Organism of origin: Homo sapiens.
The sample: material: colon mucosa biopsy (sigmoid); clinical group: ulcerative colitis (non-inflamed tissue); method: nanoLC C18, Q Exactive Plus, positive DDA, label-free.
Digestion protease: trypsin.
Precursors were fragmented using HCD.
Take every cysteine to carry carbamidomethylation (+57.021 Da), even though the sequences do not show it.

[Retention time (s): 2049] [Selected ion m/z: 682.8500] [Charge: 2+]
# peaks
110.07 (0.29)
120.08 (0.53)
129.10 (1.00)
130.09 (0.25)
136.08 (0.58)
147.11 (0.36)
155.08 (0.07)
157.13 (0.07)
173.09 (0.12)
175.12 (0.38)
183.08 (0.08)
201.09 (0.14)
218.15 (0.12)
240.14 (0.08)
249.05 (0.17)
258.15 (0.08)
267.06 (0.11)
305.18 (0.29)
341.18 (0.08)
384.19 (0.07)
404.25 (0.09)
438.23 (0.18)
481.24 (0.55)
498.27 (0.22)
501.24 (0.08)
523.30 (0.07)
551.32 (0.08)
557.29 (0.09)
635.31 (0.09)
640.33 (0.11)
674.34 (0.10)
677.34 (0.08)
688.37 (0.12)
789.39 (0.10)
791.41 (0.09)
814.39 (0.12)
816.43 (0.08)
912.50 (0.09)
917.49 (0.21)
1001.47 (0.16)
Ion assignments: 110.07 -> imm. H | 120.08 -> imm. F | 129.10 -> y1-H2O | 130.09 -> y1-NH3 | 147.11 -> y1 | 218.15 -> y2 | 240.14 -> VSA-H2O internal | 258.15 -> VSA internal | 305.18 -> y3 | 404.25 -> y4 | 523.30 -> y9^2 | 551.32 -> y5 | 674.34 -> parent-NH3^2 | 688.37 -> y6 | 814.39 -> b7 | 816.43 -> y7 | 917.49 -> y8
First choice: N[Deamidated]GFKTQHFVSAK
How sure: 99%
Elemental formula: C62H93N17O18; Mass error: -2.2 ppm; Protein: Tissue alpha-L-fucosidase (FUCA1, P04066); Measured neutral mass: 1363.685 Da